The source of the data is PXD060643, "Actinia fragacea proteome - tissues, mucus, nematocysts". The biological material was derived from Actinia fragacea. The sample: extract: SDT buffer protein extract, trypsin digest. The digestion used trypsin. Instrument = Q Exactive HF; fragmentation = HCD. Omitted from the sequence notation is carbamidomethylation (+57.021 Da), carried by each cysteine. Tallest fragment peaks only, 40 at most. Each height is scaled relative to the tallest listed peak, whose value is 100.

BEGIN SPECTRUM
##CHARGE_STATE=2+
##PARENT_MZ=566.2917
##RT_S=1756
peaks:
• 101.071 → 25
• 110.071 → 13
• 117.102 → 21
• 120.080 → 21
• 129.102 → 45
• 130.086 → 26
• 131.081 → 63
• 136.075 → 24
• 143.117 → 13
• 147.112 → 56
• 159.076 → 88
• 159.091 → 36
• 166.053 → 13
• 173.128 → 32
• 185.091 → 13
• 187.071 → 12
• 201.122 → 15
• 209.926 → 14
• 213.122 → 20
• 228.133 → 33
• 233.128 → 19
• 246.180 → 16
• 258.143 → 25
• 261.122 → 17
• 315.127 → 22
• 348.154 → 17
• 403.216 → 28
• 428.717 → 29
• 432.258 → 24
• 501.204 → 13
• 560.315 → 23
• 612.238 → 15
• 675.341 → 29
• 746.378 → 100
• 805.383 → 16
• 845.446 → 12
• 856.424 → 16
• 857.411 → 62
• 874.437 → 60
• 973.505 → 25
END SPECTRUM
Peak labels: 746.378 -> y6 | 159.076 -> b2 | 131.081 -> a2 | 857.411 -> y7-NH3 | 874.437 -> y7 | 147.112 -> y1 | 129.102 -> y1-H2O | 159.091 -> imm. W | 228.133 -> internal-VQ | 428.717 -> y7-H2O^2 | 675.341 -> y5 | 130.086 -> y1-NH3 | 973.505 -> y8 | 258.143 -> b3 | 101.071 -> imm. Q | 432.258 -> y3 | 560.315 -> y4 | 315.127 -> internal-QAD | 856.424 -> y7-H2O | 246.180 -> y2 | 501.204 -> internal-ADQW | 187.071 -> internal-AD
Matches: {"SAVQADQWVK": 0.99}
Theoretical neutral mass: 1130.5720 Da | Error: -2.8 ppm | Share of listed intensity explained: 72% | Source protein: Aminopeptidase (LOC116307796, A0A6P8J852) | Observed mass: 1130.569 Da | Order not fixed by the main ion series: S1-A2